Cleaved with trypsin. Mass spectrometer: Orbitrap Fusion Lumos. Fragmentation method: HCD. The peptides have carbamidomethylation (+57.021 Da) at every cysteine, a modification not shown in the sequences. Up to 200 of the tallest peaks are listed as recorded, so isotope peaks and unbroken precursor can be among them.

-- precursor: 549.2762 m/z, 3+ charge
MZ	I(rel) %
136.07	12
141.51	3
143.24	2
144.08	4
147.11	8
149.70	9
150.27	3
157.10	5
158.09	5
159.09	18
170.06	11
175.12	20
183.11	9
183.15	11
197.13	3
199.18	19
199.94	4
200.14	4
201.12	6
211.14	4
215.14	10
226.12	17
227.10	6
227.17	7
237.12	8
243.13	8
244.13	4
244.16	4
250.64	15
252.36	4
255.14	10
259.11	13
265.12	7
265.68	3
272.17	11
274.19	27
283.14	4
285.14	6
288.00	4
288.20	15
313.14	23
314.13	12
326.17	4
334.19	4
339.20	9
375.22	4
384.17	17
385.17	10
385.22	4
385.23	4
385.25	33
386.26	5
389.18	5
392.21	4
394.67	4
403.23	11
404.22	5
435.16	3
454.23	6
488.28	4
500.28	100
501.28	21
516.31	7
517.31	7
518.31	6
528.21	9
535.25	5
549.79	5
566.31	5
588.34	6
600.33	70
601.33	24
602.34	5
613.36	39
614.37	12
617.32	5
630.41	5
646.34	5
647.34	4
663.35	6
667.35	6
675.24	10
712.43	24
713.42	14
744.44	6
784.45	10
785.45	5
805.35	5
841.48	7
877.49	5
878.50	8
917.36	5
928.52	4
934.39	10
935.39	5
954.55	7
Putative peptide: WDDKM[+15.9949]LEVLDIPR
Confidence in the match: 98%
PTMs: oxidation on M5; Theoretical neutral mass: 1644.8181 Da; Matched intensity: 38%; Cleavages seen: 8 of 12; Specificity: one end was not made by the enzyme; Order not fixed by the main ion series: W1-M5
Matched peaks:
* 158.09 = y1-NH3
* 159.09 = immonium W
* 175.12 = y1
* 250.64 = y4²⁺
* 255.14 = y2-NH3
* 272.17 = y2
* 326.17 = int(DIP)
* 385.25 = y3
* 386.26 = y3 isotope
* 394.67 = b6-NH3²⁺
* 500.28 = y4
* 501.28 = y4 isotope
* 528.21 = b4-NH3
* 613.36 = y5
* 614.37 = y5 isotope
* 675.24 = b5-NH3
* 712.43 = y6
* 805.35 = b6
* 841.48 = y7
* 917.36 = b7-NH3
* 934.39 = b7
* 935.39 = b7 isotope
* 954.55 = y8